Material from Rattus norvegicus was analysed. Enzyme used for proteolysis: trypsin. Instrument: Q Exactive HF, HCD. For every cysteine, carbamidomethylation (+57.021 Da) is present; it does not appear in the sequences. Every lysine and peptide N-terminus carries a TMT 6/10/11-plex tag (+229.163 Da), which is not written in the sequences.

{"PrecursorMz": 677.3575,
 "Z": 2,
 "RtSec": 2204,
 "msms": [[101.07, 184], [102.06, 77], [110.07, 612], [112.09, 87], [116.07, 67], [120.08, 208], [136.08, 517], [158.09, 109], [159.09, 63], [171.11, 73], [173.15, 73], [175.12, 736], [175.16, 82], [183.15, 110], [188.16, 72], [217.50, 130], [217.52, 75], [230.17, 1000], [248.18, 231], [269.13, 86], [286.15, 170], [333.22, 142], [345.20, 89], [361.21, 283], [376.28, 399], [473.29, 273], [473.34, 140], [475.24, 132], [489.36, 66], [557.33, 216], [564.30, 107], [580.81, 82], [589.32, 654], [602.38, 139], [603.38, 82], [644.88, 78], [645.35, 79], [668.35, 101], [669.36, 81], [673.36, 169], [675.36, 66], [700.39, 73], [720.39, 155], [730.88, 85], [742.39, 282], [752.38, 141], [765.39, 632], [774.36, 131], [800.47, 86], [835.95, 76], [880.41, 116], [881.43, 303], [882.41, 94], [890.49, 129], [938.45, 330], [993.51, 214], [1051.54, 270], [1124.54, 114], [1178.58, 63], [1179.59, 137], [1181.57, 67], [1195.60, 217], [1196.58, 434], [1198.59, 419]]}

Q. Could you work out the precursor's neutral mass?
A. Neutral mass: 1352.700 Da; formula: (m/z − 1.00728) × 2.

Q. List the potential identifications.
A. MLDYEGLQR
Certainty: near certain, 99%
Not ruled out: -

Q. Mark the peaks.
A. 101.07 (imm Q) | 102.06 (imm E) | 112.09 (imm R-NH3) | 136.08 (imm Y) | 158.09 (y1-NH3) | 171.11 (int(GL)) | 175.12 (y1) | 230.17 (whole tag) | 286.15 (y2-NH3) | 333.22 (a1) | 361.21 (b1) | 473.29 (y4) | 589.32 (b3) | 668.35 (prec-H2O 2+) | 752.38 (b4) | 765.39 (y6) | 880.41 (y7) | 881.43 (b5) | 938.45 (b6) | 993.51 (y8) | 1051.54 (b7) | 1179.59 (b8)

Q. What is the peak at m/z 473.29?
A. m/z 473.29 corresponds to y4, i.e. the last 4 residues (GLQR), charge 1+.

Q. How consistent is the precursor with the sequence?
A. The calculated m/z is 677.3553, so the error is +3.2 ppm.